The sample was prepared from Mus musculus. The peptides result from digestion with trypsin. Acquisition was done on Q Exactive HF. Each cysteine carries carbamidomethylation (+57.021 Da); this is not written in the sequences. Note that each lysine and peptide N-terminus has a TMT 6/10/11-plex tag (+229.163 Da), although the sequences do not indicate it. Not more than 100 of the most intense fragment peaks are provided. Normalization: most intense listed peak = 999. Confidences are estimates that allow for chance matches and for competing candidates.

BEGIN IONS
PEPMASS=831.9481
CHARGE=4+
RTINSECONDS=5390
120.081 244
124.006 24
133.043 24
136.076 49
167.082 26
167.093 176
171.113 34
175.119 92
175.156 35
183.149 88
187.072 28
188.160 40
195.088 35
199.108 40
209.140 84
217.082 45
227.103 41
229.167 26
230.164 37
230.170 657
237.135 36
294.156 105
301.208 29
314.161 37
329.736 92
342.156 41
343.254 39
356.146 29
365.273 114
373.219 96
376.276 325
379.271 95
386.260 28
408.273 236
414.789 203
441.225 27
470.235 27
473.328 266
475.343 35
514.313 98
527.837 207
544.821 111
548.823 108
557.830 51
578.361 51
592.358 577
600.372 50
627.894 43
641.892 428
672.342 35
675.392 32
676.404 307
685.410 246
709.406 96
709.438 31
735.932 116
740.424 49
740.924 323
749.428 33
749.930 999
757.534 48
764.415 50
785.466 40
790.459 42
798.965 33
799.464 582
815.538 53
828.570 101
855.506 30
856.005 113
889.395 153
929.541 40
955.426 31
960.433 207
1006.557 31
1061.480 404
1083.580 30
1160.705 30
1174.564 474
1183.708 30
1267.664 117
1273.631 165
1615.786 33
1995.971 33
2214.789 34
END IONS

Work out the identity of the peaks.
- y1+ +R, 175.119
- y3+ +PT, 373.219
- y6+ +GQN, 672.342
- y8+ +GC, 889.395
- y9+ +A, 960.433
- y10+ +T, 1061.480
- y11+ +L, 1174.564
- y12+ +V, 1273.631
- b1+ +A, 301.208
- b2++ +K, 329.736
- b3+ +V, 757.534
- b3++, 379.271
- b4+ +A, 828.570
- b4++, 414.789
- b6++ +PE, 527.837
- b7+ +E, 1183.708
- b7++, 592.358
- b8++ +V, 641.892
- b9++ +S, 685.410
- b10++ +E, 749.930
- b11++ +V, 799.464
- b12++ +I, 856.005
- b13++ +F, 929.541
- y4-NH3+, 470.235
- b9-H2O++, 676.404
- b10-H2O++, 740.924
- b11-H2O++, 790.459
- int GH-CO, 167.093
- int VA, 171.113
- int GH, 195.088
- int PT, 199.108
- int HV-CO, 209.140
- int SE, 217.082
- int PE, 227.103
- int HV, 237.135
- int GHV, 294.156
- int FGH, 342.156
- int PEE, 356.146
- int FGHV, 441.225
- imm(F), 120.081
- imm(C(cam)), 133.043
- whole tag, 230.170

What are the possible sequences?
  AKVAPEEVSEVIFGHVLTAGCGQNPTR [very strong, 99%]

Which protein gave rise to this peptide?
Acetyl-CoA acetyltransferase, cytosolic (Acat2, Q8CAY6), residues 45 to 71 (other genes whose proteins hold it: 1).

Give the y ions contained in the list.
y1, y3, y6, y8, y9, y10, y11 and y12.